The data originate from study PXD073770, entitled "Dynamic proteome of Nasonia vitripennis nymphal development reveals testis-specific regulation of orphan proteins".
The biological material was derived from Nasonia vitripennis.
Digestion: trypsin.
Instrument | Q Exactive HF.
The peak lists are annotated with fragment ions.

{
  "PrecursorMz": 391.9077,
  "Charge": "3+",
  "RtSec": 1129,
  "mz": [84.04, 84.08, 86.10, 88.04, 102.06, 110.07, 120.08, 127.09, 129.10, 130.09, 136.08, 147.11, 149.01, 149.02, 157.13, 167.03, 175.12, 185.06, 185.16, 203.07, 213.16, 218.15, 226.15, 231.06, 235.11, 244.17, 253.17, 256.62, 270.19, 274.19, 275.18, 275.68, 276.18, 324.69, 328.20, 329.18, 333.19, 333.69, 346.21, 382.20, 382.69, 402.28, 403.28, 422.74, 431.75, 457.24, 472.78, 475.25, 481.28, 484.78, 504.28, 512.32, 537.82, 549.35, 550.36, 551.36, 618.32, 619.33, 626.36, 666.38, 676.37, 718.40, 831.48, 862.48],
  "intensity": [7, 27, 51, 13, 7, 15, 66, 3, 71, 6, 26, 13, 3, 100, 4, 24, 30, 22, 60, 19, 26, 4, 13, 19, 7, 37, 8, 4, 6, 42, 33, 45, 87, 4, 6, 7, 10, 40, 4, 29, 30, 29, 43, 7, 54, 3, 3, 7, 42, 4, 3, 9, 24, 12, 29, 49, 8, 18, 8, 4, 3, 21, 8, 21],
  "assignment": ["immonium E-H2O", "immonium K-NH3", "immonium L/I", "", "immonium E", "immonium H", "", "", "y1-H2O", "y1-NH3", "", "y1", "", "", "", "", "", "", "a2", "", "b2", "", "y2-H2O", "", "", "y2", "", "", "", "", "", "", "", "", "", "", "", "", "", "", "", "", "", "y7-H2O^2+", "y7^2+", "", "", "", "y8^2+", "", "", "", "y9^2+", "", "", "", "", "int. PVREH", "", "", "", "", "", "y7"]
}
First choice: VLVPVREHPK
Est. probability: 0.99
PTMs: none
Elemental formula: C54H92N16O13
Theoretical neutral mass: 1172.7030 Da
Mass error: -1.5 ppm
Explained intensity: 35%